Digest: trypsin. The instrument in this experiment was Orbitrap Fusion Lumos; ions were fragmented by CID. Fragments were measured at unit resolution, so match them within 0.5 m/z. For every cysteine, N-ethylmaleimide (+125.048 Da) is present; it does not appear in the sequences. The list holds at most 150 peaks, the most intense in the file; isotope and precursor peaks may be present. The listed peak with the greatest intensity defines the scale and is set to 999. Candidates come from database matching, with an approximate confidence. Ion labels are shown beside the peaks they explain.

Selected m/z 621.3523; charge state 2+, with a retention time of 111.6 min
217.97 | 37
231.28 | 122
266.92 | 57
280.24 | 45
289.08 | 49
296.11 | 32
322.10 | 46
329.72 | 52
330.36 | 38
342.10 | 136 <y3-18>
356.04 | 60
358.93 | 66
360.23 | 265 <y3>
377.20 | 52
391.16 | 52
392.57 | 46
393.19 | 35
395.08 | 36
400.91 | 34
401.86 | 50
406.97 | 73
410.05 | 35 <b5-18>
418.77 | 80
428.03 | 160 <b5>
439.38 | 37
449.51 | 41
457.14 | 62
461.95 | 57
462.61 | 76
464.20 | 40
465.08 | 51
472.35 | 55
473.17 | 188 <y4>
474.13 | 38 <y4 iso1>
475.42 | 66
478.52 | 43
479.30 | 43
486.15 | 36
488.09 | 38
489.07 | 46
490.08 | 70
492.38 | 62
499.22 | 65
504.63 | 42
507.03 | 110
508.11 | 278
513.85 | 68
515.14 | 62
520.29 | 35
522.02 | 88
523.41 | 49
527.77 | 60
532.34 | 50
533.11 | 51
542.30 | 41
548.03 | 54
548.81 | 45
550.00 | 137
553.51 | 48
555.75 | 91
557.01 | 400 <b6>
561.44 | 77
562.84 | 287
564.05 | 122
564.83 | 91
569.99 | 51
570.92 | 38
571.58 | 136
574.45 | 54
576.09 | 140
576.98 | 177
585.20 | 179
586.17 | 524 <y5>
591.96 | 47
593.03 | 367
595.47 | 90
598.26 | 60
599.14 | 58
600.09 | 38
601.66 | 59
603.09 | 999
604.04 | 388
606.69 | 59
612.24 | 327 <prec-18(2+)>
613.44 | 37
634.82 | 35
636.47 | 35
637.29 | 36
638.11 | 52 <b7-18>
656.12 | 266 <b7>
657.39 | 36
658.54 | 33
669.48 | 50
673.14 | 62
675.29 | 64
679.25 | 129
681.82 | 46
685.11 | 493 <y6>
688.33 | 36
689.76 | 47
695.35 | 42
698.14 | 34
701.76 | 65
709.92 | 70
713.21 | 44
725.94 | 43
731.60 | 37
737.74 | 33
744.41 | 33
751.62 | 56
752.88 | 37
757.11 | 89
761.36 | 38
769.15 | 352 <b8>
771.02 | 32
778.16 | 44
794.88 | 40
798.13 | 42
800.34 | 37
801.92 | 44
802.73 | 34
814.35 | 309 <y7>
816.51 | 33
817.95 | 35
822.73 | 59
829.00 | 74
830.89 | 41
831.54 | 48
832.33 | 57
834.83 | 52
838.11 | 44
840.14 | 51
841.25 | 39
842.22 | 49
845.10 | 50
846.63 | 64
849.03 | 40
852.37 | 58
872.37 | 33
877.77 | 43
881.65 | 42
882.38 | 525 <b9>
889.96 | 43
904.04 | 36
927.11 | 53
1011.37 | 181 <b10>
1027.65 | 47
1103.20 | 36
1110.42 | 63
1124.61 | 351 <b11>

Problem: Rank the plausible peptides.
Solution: GDAALEVLLELV
How sure: 0.99